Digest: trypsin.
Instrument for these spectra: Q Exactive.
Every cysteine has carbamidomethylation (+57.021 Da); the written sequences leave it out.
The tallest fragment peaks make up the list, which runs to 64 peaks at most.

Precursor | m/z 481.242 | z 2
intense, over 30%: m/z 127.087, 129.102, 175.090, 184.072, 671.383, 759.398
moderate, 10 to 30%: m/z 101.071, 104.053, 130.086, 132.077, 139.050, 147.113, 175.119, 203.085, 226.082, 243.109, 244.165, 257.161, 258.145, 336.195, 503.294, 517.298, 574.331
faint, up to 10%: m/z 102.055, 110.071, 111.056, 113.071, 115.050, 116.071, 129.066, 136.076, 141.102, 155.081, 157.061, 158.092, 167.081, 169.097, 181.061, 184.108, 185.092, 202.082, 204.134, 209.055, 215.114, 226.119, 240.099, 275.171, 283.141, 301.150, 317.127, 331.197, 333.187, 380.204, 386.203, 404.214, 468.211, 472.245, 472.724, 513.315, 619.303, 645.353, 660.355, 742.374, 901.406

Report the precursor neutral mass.
(m/z − 1.00728) × 2 = 960.469 Da.

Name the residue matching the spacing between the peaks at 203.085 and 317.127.
The step is 114.042; asparagine (N) has residue mass 114.043 and matches it.

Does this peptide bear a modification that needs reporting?
No reportable modification.

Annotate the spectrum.
y1 = 147.113, y2 = 275.171, y3 = 404.214, y4 = 517.298, y5 = 645.353, y6 = 759.398, y6^2+ = 380.204, b2 = 203.085, b3 = 317.127, y1-18 = 129.102, y1-17 = 130.086, y2-18 = 257.161, y2-17 = 258.145, y3-18 = 386.203, y6-17 = 742.374, a2 = 175.090, Q immonium = 101.071, E immonium = 102.055, M immonium = 104.053

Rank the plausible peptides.
AMNQLEQK (confidence 0.99)

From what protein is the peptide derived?
1,4-alpha-glucan branching enzyme (Bm5528, A0A4E9FA70), residues 569 to 576.

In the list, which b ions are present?
b2 and b3.

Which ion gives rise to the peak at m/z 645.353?
m/z 645.353, ion y5, the last 5 residues (QLEQK), charge 1+.